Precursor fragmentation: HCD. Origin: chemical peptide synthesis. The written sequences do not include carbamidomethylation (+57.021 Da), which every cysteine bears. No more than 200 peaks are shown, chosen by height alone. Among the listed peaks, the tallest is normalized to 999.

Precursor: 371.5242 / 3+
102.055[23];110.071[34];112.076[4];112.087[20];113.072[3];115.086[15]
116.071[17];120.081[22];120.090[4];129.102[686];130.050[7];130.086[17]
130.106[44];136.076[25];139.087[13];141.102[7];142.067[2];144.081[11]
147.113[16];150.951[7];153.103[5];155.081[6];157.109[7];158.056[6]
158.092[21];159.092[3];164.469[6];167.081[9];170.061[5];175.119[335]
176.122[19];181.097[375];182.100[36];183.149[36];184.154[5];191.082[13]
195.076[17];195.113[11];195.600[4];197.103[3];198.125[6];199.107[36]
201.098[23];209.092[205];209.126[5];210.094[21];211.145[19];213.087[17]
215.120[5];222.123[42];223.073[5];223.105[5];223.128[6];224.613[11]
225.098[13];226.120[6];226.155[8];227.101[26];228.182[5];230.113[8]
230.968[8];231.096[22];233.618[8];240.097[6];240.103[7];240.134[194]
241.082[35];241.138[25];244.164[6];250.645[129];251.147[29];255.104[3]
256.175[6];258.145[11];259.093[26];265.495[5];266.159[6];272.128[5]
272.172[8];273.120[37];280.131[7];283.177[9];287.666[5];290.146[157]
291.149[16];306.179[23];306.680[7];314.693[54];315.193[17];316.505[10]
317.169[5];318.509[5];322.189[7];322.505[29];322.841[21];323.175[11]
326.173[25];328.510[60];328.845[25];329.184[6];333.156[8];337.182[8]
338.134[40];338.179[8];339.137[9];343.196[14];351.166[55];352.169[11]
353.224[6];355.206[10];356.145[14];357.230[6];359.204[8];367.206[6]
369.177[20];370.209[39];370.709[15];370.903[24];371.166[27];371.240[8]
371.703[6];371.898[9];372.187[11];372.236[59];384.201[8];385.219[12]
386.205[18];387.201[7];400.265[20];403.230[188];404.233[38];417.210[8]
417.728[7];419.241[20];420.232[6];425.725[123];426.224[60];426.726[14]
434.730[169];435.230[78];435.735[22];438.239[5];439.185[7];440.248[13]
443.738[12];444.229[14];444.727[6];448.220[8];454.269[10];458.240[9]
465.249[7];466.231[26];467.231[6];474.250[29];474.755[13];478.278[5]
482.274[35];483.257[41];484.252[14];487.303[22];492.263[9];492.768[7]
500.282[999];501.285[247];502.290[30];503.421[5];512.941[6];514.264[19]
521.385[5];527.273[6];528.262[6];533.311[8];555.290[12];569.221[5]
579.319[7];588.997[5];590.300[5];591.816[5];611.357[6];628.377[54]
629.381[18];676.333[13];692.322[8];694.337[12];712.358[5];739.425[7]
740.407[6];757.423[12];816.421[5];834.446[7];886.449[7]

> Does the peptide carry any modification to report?
No, none.

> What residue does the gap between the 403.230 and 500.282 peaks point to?
Between the peaks lies a gap of 97.052, matching proline (P), for which the residue mass is 97.053.

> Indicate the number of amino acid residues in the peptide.
Its length is 9 residues.

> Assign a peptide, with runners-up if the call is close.
EPEEKPLDR
Certainty: 99%

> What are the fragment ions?
y1 (175.119) | y2 (290.146) | y3 (403.230) | y4 (500.282) | y4++ (250.645) | y5 (628.377) | y5++ (314.693) | y6 (757.423) | y7++ (443.738) | y8++ (492.263) | y8+++ (328.510) | b2 (227.101) | b3 (356.145) | y1-H2O (157.109) | y1-NH3 (158.092) | y2-NH3 (273.120) | y3-H2O (385.219) | y3-NH3 (386.205) | y4-H2O (482.274) | y4-NH3 (483.257) | y5-NH3++ (306.179) | y7-H2O++ (434.730) | b2-H2O (209.092) | b3-H2O (338.134) | b6-H2O (692.322) | a1 (102.055) | a2 (199.107) | internal PL-CO (183.149) | internal PL (211.145) | internal KP (226.155) | internal EE-CO (231.096) | internal EK-H2O (240.134) | internal EE-H2O (241.082) | internal EK (258.145) | internal EE (259.093) | internal PLD (326.173) | internal KPLD (454.269) | immonium R-NH3 (112.087) | y1 M+1 (176.122) | internal PL-CO M+1 (184.154) | b2-H2O M+1 (210.094) | internal EK-H2O M+1 (241.138) | y4++ M+1 (251.147) | y2 M+1 (291.149) | y5-NH3++ M+1 (306.680) | y5++ M+1 (315.193) | y8+++ M+1 (328.845) | b3-H2O M+1 (339.137) | y3 M+1 (404.233) | y7-H2O++ M+1 (435.230) | y7-H2O++ M+2 (435.735) | y8++ M+1 (492.768) | y4 M+1 (501.285) | y4 M+2 (502.290) | y5 M+1 (629.381)